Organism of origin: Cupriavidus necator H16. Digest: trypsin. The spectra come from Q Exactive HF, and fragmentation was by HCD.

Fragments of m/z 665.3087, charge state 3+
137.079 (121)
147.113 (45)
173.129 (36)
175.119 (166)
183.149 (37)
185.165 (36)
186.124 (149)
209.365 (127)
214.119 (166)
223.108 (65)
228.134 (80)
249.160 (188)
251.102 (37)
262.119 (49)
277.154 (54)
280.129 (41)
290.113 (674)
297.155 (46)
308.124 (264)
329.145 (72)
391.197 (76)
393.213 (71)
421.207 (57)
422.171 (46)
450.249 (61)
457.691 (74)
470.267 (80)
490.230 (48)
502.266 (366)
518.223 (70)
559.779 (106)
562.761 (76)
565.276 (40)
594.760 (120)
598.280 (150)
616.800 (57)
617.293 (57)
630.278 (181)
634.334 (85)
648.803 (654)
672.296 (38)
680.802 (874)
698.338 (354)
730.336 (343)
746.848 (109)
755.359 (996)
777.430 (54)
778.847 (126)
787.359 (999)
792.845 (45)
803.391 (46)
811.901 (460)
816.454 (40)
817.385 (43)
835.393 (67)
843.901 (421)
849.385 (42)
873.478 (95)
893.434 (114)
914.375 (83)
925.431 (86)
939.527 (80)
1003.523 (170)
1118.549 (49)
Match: GSYLNVTAGTMEEM[+15.9949]YRR 50% or GSYLNVTAGTM[+15.9949]EEMYRR 45%
Localization is not certain.
Fragment matches for the first candidate:
mz,ion
787.36,y13++
755.36,y13-CH4SO++
680.80,y11++
290.11,b3-H2O+
648.80,y11-CH4SO++
811.90,y14-CH4SO++
843.90,y14++
698.34,y12-CH4SO++
730.34,y12++
308.12,b3+
249.16,internal YL-CO
630.28,y10++
175.12,y1+
214.12,internal NV
598.28,y10-CH4SO++
186.12,internal NV-CO
778.85,y13-NH3++
594.76,y9++
893.43,y15-CH4SO++
925.43,y15++
228.13,internal LN
562.76,y9-CH4SO++
391.20,internal YLN
393.21,a4+
518.22,b5-NH3+
835.39,y14-NH3++
223.11,internal SY-CO
617.29,b6-NH3+
421.21,b4+
277.15,internal YL
280.13,a3+
672.30,y11-NH3++
251.10,internal SY